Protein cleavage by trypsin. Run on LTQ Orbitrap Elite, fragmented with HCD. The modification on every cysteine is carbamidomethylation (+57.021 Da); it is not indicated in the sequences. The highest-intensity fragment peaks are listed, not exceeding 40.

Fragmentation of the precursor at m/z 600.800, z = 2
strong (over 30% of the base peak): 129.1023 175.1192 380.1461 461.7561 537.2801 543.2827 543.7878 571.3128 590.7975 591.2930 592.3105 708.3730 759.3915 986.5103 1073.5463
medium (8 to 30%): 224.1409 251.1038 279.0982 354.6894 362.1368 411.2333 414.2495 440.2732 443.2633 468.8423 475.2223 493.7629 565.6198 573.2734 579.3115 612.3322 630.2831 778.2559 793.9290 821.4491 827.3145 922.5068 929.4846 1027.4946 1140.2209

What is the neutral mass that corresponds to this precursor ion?
Neutral mass = 2 × (m/z − 1.00728) = 1199.585 Da.

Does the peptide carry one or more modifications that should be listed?
The answer is no.

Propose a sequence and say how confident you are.
DYTIHMHKR (0.99)

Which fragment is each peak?
y(1) at 175.1192 | a(2) at 251.1038 | b(2) at 279.0982 | y(5) 2+ at 354.6894 | b(3)-H2O at 362.1368 | b(3) at 380.1461 | y(6) 2+ at 411.2333 | y(3) at 440.2732 | y(7) 2+ at 461.7561 | b(4)-H2O at 475.2223 | y(8) 2+ at 543.2827 | y(8) 2+ 13C at 543.7878 | y(4) at 571.3128 | b(5) at 630.2831 | y(5) at 708.3730 | y(6) at 821.4491 | y(7) at 922.5068

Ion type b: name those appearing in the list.
b2, b3 and b5.

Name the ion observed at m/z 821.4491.
Ion y(6) is the peak at m/z 821.4491: the last 6 residues (IHMHKR), charge 1+.

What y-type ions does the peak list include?
y1, y3, y4, y5, y6, y7 and y8.

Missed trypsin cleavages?
The number of missed sites is 1: after K8.